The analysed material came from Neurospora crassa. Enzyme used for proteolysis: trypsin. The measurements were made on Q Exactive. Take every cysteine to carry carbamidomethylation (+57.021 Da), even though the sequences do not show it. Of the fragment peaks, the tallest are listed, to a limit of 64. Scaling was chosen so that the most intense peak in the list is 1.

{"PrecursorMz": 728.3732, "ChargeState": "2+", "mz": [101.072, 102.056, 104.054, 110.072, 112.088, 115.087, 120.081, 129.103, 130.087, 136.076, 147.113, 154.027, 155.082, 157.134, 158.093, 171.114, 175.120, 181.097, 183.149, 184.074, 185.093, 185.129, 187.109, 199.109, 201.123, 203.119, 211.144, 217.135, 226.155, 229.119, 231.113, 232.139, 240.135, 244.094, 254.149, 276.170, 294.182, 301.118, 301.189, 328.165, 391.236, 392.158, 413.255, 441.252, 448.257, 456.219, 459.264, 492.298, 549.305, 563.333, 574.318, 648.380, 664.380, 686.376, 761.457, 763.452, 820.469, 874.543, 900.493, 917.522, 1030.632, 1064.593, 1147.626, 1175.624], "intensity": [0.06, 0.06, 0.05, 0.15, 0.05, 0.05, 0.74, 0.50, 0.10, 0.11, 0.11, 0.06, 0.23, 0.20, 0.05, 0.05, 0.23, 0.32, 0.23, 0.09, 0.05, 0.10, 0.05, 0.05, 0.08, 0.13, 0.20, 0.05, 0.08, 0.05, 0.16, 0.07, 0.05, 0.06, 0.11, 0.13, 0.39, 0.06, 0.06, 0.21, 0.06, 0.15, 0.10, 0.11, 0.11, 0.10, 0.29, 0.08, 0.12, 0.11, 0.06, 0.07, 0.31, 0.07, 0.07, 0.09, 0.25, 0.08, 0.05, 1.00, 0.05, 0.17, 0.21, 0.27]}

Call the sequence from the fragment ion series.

The neutral mass of the precursor (m/z 728.3732, 2+) is 1454.732 Da.

The y ladder begins at 19.018 (water plus a proton) and is read from the C-terminus:
y1 175.120: +156.102 = R
y2 232.139: +57.019 = G
y4 492.298: +260.159 = a gap, perhaps F + L/I
y5 563.333: +71.035 = A
y6 664.380: +101.047 = T
y7 763.452: +99.072 = V
y8 820.469: +57.017 = G
y9 917.522: +97.053 = P
y10 1064.593: +147.071 = F
Going from the last y ion to the whole peptide (MH+): 391.15 = a gap (residues unknown)

b ladder from the N-terminus, baseline proton = 1.007:
b2 211.144: +210.137 = a gap, perhaps L/I + P
b3 392.158: +181.014 = T(+79.97)

These singly charged ions give only part of the sequence: <gap 210.137>T[Phospho]FPGVTA<gap 260.159>GR.

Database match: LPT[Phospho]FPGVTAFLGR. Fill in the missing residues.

- LP: calculated 210.137, observed 210.137
- FL: calculated 260.152, observed 260.159
The peptide's calculated mass is 1454.732 Da.

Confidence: 0.99
Identified fragments:
175.120: y1+
232.139: y2+
492.298: y4+
563.333: y5+
664.380: y6+
763.452: y7+
820.469: y8+
917.522: y9+
459.264: y9++
1064.593: y10+
211.144: b2+
392.158: b3+
158.093: y1-NH3+
900.493: y9-NH3+
1147.626: y11-H3PO4+
574.318: y11-H3PO4++
294.182: b3-H3PO4+
441.252: b4-H3PO4+
183.149: a2+
155.082: internal-PG
171.114: internal-LG
201.123: internal-VT
254.149: internal-PGV
112.088: Imm-R-NH3
120.081: Imm-F